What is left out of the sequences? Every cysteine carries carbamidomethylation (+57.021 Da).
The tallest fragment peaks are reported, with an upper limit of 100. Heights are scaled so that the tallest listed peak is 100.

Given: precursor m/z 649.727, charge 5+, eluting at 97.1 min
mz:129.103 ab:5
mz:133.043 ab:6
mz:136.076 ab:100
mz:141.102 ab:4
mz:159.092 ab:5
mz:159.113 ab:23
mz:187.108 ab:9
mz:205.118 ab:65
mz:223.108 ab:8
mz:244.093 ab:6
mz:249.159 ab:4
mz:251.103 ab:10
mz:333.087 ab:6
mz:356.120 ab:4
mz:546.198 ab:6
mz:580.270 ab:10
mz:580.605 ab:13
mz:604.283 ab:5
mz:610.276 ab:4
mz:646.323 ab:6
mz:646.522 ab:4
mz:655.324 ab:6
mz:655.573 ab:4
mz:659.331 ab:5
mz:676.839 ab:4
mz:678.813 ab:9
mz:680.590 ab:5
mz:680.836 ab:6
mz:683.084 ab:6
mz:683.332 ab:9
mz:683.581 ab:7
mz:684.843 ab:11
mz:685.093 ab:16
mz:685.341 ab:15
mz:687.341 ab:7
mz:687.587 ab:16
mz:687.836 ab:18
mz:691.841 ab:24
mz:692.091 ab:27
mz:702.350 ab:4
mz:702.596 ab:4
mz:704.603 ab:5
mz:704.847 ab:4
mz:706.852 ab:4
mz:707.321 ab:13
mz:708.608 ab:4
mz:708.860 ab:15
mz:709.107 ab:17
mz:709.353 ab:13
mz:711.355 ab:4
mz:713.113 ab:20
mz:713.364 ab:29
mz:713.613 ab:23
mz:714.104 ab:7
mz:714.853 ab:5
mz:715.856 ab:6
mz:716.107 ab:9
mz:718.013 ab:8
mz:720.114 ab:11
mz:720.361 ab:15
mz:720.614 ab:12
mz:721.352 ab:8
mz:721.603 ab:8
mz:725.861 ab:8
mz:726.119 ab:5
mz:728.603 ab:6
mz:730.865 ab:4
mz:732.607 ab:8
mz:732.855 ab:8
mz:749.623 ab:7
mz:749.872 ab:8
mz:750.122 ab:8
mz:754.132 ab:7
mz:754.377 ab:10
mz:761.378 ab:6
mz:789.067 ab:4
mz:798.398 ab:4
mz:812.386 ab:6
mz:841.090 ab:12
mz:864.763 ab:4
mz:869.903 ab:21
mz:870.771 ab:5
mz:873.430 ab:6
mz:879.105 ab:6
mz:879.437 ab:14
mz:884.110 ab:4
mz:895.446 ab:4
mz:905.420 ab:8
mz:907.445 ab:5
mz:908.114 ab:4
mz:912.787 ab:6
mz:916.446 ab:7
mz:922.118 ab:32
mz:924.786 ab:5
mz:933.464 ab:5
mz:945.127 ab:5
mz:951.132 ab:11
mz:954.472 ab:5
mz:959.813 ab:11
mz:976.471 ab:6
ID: DGCNVKYRPEHGPLDAWRKIQNEIYSV, 99%
Monoisotopic mass: 3243.5884 Da; Cleavages seen: 15 of 26; Species: Trichoplusia ni; Precursor neutral mass: 3243.599 Da; Residues the ladder does not order: D1-C3, N4-V5, K6-E10, P13-L14, W17-R18, K19-I20, S26-V27
Interpreted peaks: 133.043 = imm C(cam) | 136.076 = imm Y | 159.092 = imm W | 187.108 = y2-H2O | 205.118 = y2 | 333.087 = b3 | 546.198 = b5 | 580.270 = b15+++ | 580.605 = b15+++ 13C | 610.276 = b10++ | 646.323 = precursor-NH3^5 | 646.522 = precursor-NH3^5 13C | 678.813 = b11++ | 707.321 = b12++ | 718.013 = b18+++ | 798.398 = b20+++ | 812.386 = b14++ | 841.090 = b21+++ | 869.903 = b15++ | 879.105 = b22+++ | 879.437 = b22+++ 13C | 905.420 = b16++ | 922.118 = b23+++ | 959.813 = b24+++

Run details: The material is from Trichoplusia ni. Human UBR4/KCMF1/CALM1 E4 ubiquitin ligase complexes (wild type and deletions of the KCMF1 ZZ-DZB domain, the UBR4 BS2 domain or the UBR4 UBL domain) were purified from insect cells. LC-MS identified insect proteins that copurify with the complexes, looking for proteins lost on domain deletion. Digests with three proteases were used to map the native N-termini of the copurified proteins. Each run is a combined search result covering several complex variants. Sample details: strain: High Five cells; material: purified recombinant human UBR4/KCMF1/CALM1 complex with copurified insect proteins; extract: HisTrap affinity and size-exclusion purification. Enzyme: Asp-N. Spectra were acquired by HCD fragmentation; the instrument was Orbitrap Exploris 480.